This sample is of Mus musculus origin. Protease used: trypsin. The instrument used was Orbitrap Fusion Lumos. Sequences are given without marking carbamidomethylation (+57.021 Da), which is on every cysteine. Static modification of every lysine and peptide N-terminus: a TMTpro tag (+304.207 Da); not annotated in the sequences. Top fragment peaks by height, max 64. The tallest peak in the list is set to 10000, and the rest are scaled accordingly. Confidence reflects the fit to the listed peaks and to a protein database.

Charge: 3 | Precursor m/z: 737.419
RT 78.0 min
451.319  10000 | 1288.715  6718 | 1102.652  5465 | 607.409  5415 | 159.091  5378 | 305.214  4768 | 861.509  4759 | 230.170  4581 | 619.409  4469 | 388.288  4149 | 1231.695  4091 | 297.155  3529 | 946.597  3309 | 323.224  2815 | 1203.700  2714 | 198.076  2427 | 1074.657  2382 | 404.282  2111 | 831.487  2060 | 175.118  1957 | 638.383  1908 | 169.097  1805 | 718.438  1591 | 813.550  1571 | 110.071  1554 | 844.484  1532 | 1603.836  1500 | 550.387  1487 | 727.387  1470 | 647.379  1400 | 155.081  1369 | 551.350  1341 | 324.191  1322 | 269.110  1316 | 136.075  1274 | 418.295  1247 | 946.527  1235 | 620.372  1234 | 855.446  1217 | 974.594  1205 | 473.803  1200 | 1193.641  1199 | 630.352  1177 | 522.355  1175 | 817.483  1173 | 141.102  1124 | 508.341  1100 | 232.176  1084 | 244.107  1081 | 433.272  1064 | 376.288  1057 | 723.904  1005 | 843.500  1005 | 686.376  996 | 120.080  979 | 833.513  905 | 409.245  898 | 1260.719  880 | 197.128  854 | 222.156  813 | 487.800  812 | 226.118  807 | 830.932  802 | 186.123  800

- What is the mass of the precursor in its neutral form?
  Multiplying (m/z − 1.00728) by 3 gives a neutral mass of 2209.235 Da.

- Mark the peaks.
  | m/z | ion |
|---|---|
| 159.091 | imm(W) |
| 244.107 | int. GW |
| 305.214 | whole tag |
| 324.191 | b3 2+ |
| 451.319 | y1 |
| 487.800 | b6 2+ |
| 550.387 | y2 |
| 607.409 | y3 |
| 630.352 | b3-NH3 |
| 647.379 | b3 |
| 718.438 | y4-H2O |
| 830.932 | b12 2+ |
| 833.513 | a5 |
| 843.500 | b5-H2O |
| 844.484 | b5-NH3 |
| 861.509 | b5 |
| 946.597 | a6 |
| 974.594 | b6 |
| 1074.657 | a7 |
| 1102.652 | b7 |
| 1203.700 | a8 |
| 1231.695 | b8 |
| 1260.719 | a9 |
| 1288.715 | b9 |
| 1603.836 | b11 |

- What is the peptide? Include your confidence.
  RGEITIQEGWEGVK
Match confidence: secure, 99%

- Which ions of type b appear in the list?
  b3, b5, b6, b7, b8, b9, b11 and b12.

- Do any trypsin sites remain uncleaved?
  Count: 1. Location: after R1.

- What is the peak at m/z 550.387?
  The annotation at m/z 550.387 is y2, which stands for the last 2 residues (VK), charge 1+.